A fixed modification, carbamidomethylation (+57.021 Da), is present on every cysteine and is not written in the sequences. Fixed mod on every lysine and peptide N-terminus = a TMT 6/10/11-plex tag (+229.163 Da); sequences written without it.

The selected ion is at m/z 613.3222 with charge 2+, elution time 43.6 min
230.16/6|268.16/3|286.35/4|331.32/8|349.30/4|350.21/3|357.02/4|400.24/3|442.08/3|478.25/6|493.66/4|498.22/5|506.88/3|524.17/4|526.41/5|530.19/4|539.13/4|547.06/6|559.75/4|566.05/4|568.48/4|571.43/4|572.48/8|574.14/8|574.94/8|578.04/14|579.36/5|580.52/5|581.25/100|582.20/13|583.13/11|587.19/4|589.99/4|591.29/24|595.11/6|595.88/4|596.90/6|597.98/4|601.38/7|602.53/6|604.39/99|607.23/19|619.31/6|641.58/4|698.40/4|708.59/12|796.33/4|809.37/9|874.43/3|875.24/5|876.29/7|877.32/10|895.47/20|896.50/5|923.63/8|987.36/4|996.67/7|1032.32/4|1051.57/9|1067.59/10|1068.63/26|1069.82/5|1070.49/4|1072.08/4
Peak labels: 604.39 is precursor-H2O 2+, 895.47 is y7, 607.23 is b3, 708.59 is b4, 877.32 is y7-H2O, 1051.57 is b7, 809.37 is b5, 331.32 is b1, 923.63 is b6, 601.38 is y5-H2O, 478.25 is b2, 619.31 is y5, 579.36 is a3, 896.50 is y7 isotope, 400.24 is y3-NH3
Peptide: TFETTNQR
Chance of being right: 0.99
PTMs: only the fixed ones
Chemical formula: C49[13C]4H85N14[15N]O18
Calculated monoisotopic mass: 1224.6302 Da
Precursor error: -0.3 ppm
Bond coverage: 7 of 7
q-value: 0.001
From protein: Uncharacterized protein (PAPYR_3832, A0ABQ8UNT4)
Protein positions: 140-147
Precursor neutral mass: 1224.630 Da

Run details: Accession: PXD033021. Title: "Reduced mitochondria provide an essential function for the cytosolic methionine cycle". The sample under study is from Paratrimastix pyriformis. Recorded for this sample: material: cells; tmt channels: differential centrifugation subcellular fractions (LOPIT). Cleaved with trypsin. Peptides were fragmented with CID and the spectra were recorded on Orbitrap Fusion. The fragment scans are low resolution (about ±0.5 m/z).